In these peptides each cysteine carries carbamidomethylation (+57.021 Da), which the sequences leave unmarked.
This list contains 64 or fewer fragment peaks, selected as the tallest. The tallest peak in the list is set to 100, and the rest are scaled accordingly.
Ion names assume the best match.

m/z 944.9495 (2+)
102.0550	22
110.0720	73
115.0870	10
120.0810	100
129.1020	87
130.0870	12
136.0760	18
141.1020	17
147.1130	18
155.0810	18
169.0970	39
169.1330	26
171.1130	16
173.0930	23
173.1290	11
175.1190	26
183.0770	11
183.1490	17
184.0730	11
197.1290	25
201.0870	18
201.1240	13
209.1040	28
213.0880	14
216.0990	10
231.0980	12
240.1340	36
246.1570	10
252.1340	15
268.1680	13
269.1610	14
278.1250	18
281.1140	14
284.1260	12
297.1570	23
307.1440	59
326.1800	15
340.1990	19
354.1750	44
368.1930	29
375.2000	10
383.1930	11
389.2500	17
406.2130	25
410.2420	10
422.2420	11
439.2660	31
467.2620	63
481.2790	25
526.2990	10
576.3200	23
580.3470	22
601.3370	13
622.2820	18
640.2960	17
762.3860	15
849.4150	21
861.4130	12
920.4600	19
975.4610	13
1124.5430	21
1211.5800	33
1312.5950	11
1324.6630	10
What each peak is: {"147.1130": "y_1 +K", "307.1440": "y_2 +C", "406.2130": "y_3 +V", "576.3200": "y_5 +GL", "762.3860": "y_7 +GE", "849.4150": "y_8 +S", "920.4600": "y_9 +A", "1124.5430": "y_11 +GF", "1211.5800": "y_12 +S", "1324.6630": "y_13 +L", "171.1130": "b_2 +VA", "129.1020": "y_1-H2O", "130.0870": "y_1-NH3", "240.1340": "b_3-H3PO4", "297.1570": "b_4-H3PO4", "354.1750": "b_5-H3PO4", "467.2620": "b_6-H3PO4", "580.3470": "b_7-H3PO4", "216.0990": "ASG internal", "102.0550": "immonium E", "120.0810": "immonium F"}
Rank 1: VAS[Phospho]GGLLSGFASGEGLVCK
Estimated probability: 0.99
Calculated mass: 1887.8802 Da; Precursor mass error: +2.3 ppm; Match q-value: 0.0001; Protein match: Altered inheritance of mitochondria protein 24, mitochondrial (NCU04645, Q1K6G9); Protein positions: 399-417; Observed mass: 1887.884 Da; Order taken from the database: V1-A2, S3-L6, G9-F10, G13-E14, G15-L16

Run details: The analysed material came from Neurospora crassa. The sample: strain: FGSC 2489; genotype: wild type; medium: Vogel's salts, pre-grown on 2% sucrose; treatment: cellobiose; dose: 0.5%; time: 2 minute; extract: IMAC phosphopeptide enrichment. Proteins were subjected to digestion with trypsin. The peptides were measured on Q Exactive.